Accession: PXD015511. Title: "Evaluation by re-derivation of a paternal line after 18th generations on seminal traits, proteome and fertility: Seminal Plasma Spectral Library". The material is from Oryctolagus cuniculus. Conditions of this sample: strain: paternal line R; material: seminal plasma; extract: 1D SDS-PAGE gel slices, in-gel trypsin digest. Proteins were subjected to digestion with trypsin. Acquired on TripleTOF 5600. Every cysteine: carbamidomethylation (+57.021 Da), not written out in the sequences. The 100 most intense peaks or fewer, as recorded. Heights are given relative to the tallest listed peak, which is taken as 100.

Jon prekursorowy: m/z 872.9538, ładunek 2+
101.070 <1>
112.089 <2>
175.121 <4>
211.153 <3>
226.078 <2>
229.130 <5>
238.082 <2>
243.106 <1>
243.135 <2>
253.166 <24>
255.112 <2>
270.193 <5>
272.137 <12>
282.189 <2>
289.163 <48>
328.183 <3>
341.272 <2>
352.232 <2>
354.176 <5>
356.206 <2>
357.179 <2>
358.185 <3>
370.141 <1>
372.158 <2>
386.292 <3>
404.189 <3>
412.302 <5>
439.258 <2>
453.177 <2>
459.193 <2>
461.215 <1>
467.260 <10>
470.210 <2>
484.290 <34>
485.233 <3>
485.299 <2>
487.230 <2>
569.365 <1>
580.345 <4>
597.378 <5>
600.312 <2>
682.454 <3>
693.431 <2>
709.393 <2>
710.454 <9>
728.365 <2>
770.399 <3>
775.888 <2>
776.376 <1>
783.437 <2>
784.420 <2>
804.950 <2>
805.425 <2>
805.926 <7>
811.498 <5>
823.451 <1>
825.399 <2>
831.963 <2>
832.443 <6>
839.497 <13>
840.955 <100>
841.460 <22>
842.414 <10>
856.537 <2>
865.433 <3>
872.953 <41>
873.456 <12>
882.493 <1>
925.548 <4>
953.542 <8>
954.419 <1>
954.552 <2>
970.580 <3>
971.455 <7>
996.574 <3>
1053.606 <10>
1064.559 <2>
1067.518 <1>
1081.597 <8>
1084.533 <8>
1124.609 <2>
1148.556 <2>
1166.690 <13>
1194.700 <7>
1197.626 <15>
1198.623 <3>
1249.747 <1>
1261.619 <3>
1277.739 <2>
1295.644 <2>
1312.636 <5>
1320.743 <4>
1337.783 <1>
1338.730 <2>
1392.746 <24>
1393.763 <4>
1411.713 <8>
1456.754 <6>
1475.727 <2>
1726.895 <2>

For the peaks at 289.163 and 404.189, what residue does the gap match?
Peak-to-peak difference 115.026; matches aspartate (D), residue mass 115.027.

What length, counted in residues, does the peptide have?
The peptide is 14 residues long.

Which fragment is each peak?
| m/z | ion |
|---|---|
| 175.121 | y(1)+ |
| 289.163 | y(2)+ |
| 404.189 | y(3)+ |
| 1148.556 | y(9)+ |
| 1261.619 | y(10)+ |
| 1475.727 | y(12)+ |
| 270.193 | b(2)+ |
| 484.290 | b(4)+ |
| 597.378 | b(5)+ |
| 710.454 | b(6)+ |
| 839.497 | b(7)+ |
| 953.542 | b(8)+ |
| 1081.597 | b(9)+ |
| 1194.700 | b(10)+ |
| 1456.754 | b(12)+ |
| 272.137 | y(2)-NH3+ |
| 487.230 | y(4)-CH4SO+ |
| 600.312 | y(5)-CH4SO+ |
| 842.414 | y(7)-CH4SO+ |
| 971.455 | y(8)-CH4SO+ |
| 1197.626 | y(10)-CH4SO+ |
| 1411.713 | y(12)-CH4SO+ |
| 253.166 | b(2)-NH3+ |
| 352.232 | b(3)-NH3+ |
| 467.260 | b(4)-NH3+ |
| 580.345 | b(5)-NH3+ |
| 693.431 | b(6)-NH3+ |
| 1064.559 | b(9)-NH3+ |
| 1392.746 | b(12)-CH4SO+ |
| 341.272 | a(3)+ |
| 925.548 | a(8)+ |
| 1053.606 | a(9)+ |
| 1166.690 | a(10)+ |
| 840.955 | precursor-CH4SO++ |
| 872.953 | precursor++ |
| 357.179 | int LEN |
| 485.233 | int LENQ |
| 101.070 | immonium Q |
| 841.460 | precursor-CH4SO++ isotope |
| 873.456 | precursor++ isotope |
| 954.552 | b(8)+ isotope |
| 1198.623 | y(10)-CH4SO+ isotope |

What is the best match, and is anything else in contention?
IRVDILENQLM[+15.9949]DNR
Confidence: very high, 99%
Lower-ranked matches: nothing close

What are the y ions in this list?
y1, y2, y3, y9, y10 and y12.

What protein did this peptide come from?
Glutathione S-transferase Mu 1 (P46409), residues 95 to 108 (other genes whose proteins hold it: 1).

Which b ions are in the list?
b2, b4, b5, b6, b7, b8, b9, b10 and b12.